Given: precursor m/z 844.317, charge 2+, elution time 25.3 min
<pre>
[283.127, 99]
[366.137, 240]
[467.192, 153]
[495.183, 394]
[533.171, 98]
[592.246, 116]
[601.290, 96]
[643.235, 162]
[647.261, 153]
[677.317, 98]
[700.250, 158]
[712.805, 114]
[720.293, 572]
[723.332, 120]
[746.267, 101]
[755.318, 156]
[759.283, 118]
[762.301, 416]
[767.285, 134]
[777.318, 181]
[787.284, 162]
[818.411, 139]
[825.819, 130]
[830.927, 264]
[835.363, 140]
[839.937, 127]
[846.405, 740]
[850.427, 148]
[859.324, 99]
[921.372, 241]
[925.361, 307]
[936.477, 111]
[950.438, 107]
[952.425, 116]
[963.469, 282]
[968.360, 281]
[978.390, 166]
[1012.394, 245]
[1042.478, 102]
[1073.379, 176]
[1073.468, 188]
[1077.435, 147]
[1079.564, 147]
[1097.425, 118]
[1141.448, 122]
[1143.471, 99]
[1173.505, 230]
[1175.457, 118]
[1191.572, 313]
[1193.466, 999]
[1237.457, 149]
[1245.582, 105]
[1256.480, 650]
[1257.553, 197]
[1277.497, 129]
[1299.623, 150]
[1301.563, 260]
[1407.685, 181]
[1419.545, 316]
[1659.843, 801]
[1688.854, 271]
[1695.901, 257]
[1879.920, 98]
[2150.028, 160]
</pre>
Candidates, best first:
1) MAYEPQGGSGYDYSY: probable, 90%
Calculated monoisotopic mass: 1686.6508 Da; Share of listed intensity explained: 32%; Bonds covered: 9 of 14; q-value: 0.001; Protein match: Heterogeneous nuclear ribonucleoprotein K (HNRNPK, P61978); Position in protein: 359-373; Protein's organism: Homo sapiens; Observed mass: 1686.619 Da; Order not fixed by the main ion series: M1-E4, G8-S9, S14-Y15
Fragment assignments: a4 at 467.192; b4 at 495.183; b5 at 592.246; b6 at 720.293; y6 at 767.285; b7 at 777.318; b9 at 921.372; y9 at 968.360; b10 at 978.390; b11 at 1141.448; y11-18 at 1175.457; y11 at 1193.466; b12 at 1256.480; b13 at 1419.545

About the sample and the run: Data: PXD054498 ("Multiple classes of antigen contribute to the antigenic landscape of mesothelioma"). Sample species: Homo sapiens. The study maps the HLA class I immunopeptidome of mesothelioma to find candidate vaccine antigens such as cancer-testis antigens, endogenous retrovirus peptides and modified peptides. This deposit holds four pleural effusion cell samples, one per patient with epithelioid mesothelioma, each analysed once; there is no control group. Measurement was carried out with no protease digestion. What were the spectra measured on? Bruker Daltonics timsTOF series.